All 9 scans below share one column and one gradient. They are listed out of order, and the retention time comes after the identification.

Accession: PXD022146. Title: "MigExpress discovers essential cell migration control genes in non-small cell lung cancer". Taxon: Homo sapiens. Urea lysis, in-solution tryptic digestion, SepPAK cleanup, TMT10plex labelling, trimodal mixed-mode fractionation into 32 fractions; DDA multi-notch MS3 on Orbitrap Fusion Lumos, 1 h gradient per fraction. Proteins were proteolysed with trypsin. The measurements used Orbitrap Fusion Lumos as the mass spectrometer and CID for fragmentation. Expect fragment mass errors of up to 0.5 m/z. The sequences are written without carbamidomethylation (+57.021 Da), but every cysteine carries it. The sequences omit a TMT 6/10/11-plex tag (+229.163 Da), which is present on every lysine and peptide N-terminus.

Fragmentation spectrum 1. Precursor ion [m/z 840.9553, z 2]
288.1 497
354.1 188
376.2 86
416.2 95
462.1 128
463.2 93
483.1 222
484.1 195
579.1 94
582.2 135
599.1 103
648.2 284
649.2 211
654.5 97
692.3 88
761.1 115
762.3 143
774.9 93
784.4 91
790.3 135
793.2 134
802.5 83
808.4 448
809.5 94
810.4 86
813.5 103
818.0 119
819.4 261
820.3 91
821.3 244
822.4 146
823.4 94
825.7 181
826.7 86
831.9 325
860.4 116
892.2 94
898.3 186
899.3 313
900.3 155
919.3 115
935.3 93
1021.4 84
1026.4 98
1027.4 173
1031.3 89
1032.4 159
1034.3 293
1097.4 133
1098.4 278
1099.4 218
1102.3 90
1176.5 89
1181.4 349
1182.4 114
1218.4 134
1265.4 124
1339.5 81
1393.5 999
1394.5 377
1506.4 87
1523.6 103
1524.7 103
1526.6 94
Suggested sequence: WYLENVFPDLR 99%
Explained peaks: 288.1 = y2, 416.2 = b1, 483.1 = y4-NH3, 579.1 = b2, 692.3 = b3, 821.3 = b4, 822.4 = b4+i, 831.9 = prec-H2O^2, 860.4 = y7, 935.3 = b5, 1034.3 = b6, 1102.3 = y9, 1181.4 = b7, 1182.4 = b7+i, 1265.4 = y10, 1393.5 = b9, 1394.5 = b9+i
Recorded at 50.9 min

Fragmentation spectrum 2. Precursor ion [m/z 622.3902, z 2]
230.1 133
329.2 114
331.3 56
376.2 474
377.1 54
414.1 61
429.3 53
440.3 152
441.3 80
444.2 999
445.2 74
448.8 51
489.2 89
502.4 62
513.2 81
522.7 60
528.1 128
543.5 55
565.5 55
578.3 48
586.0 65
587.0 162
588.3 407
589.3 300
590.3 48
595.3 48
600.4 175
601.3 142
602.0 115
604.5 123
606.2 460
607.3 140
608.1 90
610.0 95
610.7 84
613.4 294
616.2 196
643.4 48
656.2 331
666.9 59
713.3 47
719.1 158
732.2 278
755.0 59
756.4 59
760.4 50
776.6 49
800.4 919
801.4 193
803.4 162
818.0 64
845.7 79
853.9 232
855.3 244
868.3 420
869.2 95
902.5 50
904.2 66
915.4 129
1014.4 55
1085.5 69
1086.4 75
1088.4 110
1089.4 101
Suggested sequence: VDPDVLK 95%
Explained peaks: 329.2 = b1, 376.2 = y1, 377.1 = y1+i, 444.2 = b2, 445.2 = b2+i, 489.2 = y2, 513.2 = a3, 588.3 = y3, 613.4 = prec-H2O^2, 656.2 = b4, 800.4 = y5, 801.4 = y5+i, 868.3 = b6, 869.2 = b6+i, 915.4 = y6
Recorded at 29.5 min

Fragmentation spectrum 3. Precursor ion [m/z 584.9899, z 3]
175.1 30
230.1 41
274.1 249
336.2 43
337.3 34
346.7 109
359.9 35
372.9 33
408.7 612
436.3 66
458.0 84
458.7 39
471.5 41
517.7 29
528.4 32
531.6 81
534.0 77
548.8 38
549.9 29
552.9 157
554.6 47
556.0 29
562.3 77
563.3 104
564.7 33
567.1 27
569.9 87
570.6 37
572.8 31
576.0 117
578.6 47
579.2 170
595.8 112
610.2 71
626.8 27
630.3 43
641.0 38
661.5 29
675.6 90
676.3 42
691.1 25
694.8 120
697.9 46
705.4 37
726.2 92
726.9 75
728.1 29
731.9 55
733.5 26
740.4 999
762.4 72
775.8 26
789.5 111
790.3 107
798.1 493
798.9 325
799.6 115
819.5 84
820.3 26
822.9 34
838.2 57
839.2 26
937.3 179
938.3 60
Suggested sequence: NKDVFQCEVR 99%
Explained peaks: 175.1 = y1, 274.1 = y2, 408.7 = b3^2, 531.6 = b5^2, 563.3 = y4, 579.2 = prec-H2O^3, 595.8 = b6^2, 675.6 = b7^2, 691.1 = y5, 705.4 = y9^2, 740.4 = b8^2, 838.2 = y6, 839.2 = y6+i, 937.3 = y7, 938.3 = y7+i
Recorded at 21.8 min

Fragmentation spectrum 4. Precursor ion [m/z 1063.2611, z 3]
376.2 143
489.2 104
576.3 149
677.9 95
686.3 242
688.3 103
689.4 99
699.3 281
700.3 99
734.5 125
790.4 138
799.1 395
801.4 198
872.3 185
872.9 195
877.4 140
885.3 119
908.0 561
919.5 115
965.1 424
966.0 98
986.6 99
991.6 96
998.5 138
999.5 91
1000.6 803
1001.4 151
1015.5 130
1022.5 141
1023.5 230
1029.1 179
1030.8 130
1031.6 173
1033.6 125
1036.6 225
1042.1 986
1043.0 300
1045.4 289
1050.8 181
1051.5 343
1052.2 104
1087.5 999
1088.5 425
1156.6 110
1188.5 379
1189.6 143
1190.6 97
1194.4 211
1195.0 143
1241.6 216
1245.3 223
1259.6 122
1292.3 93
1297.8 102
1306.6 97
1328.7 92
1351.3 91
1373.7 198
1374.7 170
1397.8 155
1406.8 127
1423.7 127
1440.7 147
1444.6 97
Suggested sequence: QILDWHFANLEFANATPLSTLSLK 99%
Explained peaks: 376.2 = y1, 489.2 = y2, 576.3 = y3, 677.9 = b9^2, 699.3 = b4, 700.3 = b4+i, 734.5 = b10^2, 790.4 = y5, 799.1 = b11^2, 872.3 = b12^2, 877.4 = y6, 885.3 = b5, 908.0 = b13^2, 965.1 = b14^2, 1000.6 = b15^2, 1022.5 = b6, 1042.1 = b16-H2O^2, 1051.5 = b16^2, 1087.5 = y8, 1088.5 = y8+i, 1188.5 = y9, 1189.6 = y9+i, 1245.3 = y20^2, 1259.6 = y10, 1306.6 = b21^2, 1373.7 = y11, 1374.7 = y11+i, 1397.8 = b23-H2O^2, 1406.8 = b23^2 or y23-H2O^2, 1444.6 = y12
Recorded at 54.2 min

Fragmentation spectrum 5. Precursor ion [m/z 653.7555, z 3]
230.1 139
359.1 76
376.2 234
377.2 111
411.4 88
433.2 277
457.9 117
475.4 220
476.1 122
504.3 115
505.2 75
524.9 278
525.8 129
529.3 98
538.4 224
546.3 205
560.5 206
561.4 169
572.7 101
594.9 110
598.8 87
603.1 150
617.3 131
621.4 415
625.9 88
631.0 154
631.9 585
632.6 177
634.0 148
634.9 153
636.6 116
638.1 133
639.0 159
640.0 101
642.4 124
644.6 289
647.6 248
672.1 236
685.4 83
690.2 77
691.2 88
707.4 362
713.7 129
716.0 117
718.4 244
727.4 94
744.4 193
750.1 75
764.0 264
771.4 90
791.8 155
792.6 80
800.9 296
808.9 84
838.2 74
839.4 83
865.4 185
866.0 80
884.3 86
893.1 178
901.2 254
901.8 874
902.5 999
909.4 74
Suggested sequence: EGLELLKTAIGK 99%
Explained peaks: 359.1 = b1, 376.2 = y1, 433.2 = y2, 538.4 = y6^2, 546.3 = y3, 594.9 = y7^2, 617.3 = y4, 621.4 = b7^2, 672.1 = b8^2, 707.4 = b9^2, 716.0 = y9^2, 718.4 = y5, 771.4 = b5, 800.9 = y11^2
Recorded at 43.7 min

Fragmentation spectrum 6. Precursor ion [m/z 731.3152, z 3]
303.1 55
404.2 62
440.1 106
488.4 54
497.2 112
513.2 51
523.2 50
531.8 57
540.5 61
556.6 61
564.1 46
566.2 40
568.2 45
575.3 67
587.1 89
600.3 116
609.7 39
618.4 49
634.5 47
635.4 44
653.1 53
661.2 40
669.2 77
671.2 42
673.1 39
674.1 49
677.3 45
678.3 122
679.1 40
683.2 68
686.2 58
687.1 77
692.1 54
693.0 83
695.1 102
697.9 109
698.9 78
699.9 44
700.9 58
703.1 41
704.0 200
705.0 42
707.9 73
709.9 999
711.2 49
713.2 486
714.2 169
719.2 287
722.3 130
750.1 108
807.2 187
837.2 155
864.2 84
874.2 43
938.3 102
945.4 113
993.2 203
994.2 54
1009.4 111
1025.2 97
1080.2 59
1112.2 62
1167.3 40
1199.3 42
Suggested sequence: SSCNEGESSSTSYM(ox)HQR 99%
Explained peaks: 303.1 = y2, 404.2 = b2, 440.1 = y3, 497.2 = b7^2, 513.2 = y8^2, 556.6 = y9^2, 564.1 = b3, 587.1 = y4, 600.3 = y10^2, 661.2 = b4-NH3, 678.3 = b4 or b11^2, 693.0 = y12^2, 713.2 = b12-H2O^2, 722.3 = b12^2, 750.1 = y5, 807.2 = b5, 837.2 = y6, 864.2 = b6, 938.3 = y7, 945.4 = b15^2, 993.2 = b7, 994.2 = b7+i, 1009.4 = b16^2, 1025.2 = y8, 1080.2 = b8, 1167.3 = b9
Recorded at 9.3 min

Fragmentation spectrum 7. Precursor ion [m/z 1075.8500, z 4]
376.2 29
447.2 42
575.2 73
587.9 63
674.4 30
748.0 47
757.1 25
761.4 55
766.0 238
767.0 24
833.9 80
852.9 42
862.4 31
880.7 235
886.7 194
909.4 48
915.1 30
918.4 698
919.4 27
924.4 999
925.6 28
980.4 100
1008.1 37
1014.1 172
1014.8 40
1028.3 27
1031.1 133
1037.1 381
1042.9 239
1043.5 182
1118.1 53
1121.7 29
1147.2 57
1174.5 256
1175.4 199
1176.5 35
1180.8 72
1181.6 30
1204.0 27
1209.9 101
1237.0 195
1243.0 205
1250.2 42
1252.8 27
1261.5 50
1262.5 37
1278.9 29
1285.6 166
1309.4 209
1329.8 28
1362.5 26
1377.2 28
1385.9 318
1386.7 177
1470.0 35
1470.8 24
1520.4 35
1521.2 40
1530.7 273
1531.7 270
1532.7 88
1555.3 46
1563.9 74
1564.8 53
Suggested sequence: ISDGKKQEGPATQVDSAVGTLPATSPQSTSVQAK 99%
Explained peaks: 376.2 = y1, 447.2 = y2, 575.2 = y3, 587.9 = y9^2, 674.4 = y4, 761.4 = y5, 766.0 = y13^2, 833.9 = b18^3, 862.4 = y6, 886.7 = b20^3, 918.4 = b21-H2O^3, 924.4 = b21^3, 980.4 = b23^3, 1014.1 = b24^3, 1014.8 = b13^2, 1037.1 = b25-H2O^3, 1042.9 = b25^3, 1121.7 = b15^2, 1174.5 = y9, 1175.4 = y9+i, 1209.9 = b30^3, 1250.2 = b18^2, 1285.6 = b32^3 or y32-NH3^3, 1309.4 = b33^3, 1385.9 = b21^2, 1470.0 = b23^2, 1520.4 = b24^2, 1530.7 = y13, 1531.7 = y13+i, 1563.9 = b25^2
Recorded at 26.7 min

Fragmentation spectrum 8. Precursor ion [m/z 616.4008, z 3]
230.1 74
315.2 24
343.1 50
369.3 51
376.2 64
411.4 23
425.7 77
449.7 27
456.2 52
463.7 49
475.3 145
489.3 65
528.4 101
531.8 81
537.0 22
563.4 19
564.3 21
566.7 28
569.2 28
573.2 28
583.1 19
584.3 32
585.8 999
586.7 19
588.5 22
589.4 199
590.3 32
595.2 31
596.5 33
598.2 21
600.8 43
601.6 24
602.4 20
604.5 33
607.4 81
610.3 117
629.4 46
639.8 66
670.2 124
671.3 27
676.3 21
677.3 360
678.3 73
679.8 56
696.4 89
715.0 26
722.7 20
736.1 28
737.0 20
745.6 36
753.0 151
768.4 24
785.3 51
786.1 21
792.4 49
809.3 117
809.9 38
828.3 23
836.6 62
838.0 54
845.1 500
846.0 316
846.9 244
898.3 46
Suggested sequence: LLLKEDSTLK 99%
Explained peaks: 315.2 = a1, 343.1 = b1, 376.2 = y1, 456.2 = b2, 489.3 = y2, 528.4 = b5^2, 569.2 = b3, 585.8 = b6^2, 610.3 = prec-H2O^3, 677.3 = y4, 678.3 = y4+i, 696.4 = y8^2, 753.0 = y9^2, 792.4 = y5
Recorded at 33.1 min

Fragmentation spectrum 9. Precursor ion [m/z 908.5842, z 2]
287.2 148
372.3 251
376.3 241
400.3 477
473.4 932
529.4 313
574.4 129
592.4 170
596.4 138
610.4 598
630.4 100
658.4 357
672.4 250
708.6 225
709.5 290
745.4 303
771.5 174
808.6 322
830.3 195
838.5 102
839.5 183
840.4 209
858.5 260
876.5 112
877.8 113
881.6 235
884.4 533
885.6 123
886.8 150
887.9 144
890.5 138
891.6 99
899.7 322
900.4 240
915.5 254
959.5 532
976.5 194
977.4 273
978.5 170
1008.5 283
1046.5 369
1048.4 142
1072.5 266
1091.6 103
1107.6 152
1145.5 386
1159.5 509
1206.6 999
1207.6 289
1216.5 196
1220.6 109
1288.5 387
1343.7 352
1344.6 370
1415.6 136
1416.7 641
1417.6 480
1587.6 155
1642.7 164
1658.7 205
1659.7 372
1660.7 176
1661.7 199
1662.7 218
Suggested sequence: GIPVLVGLLDHPK 99%
Explained peaks: 287.2 = b1, 372.3 = a2, 376.3 = y1, 400.3 = b2, 473.4 = y2, 592.4 = y3-H2O, 596.4 = b4, 610.4 = y3, 672.4 = b11^2, 709.5 = b5, 808.6 = b6, 838.5 = y5, 899.7 = prec-H2O^2, 1008.5 = y7, 1091.6 = b9, 1107.6 = y8, 1206.6 = b10, 1207.6 = b10+i, 1220.6 = y9, 1343.7 = b11, 1344.6 = b11+i, 1416.7 = y11, 1417.6 = y11+i
Recorded at 48.4 min